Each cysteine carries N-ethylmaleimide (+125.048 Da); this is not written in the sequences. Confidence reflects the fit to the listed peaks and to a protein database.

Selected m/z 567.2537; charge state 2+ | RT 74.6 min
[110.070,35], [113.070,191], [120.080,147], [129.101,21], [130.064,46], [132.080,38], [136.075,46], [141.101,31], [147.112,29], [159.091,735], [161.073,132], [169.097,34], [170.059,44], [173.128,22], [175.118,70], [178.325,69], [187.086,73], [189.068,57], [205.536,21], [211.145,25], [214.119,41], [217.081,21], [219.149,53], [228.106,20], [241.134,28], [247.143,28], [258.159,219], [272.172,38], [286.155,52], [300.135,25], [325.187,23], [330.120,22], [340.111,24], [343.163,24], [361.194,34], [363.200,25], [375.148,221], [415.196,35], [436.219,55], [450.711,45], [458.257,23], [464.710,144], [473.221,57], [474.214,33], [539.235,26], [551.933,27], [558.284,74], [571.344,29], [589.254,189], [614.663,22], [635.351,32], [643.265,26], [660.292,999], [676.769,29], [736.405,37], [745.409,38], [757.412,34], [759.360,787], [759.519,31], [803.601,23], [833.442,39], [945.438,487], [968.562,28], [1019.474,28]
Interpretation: GMWVACWR
Reliability: secure
Next best: none in contention
PTMs: only the fixed ones | Chemical formula: C52H72N14O11S2 | Calculated monoisotopic mass: 1132.4946 Da | Precursor mass error: -1.6 ppm | Matched intensity: 69% | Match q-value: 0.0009 | Observed mass: 1132.493 Da
Peak annotations:
660.292  y4
759.360  y5
159.091  immonium W
945.438  y6
375.148  b3
258.159  internal-WV-CO
589.254  y3
464.710  y6-NH3++
161.073  a2
175.118  y1
473.221  y6++
189.068  b2
286.155  internal-WV
361.194  y2
474.214  b4
643.265  y4-NH3

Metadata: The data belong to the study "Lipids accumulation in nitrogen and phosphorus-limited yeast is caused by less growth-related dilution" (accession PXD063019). Species in the dataset: Yarrowia lipolytica and Rhodotorula toruloides. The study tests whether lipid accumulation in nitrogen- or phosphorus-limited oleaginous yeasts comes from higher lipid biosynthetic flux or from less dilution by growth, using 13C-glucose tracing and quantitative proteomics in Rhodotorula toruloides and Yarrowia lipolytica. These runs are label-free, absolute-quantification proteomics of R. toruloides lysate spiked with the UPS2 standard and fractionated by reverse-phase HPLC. Sample details: strain: IFO0880; material: cells; method: label-free data-dependent acquisition, Orbitrap Fusion Lumos. Proteolytic enzyme: trypsin. MS2 fragmentation method: HCD.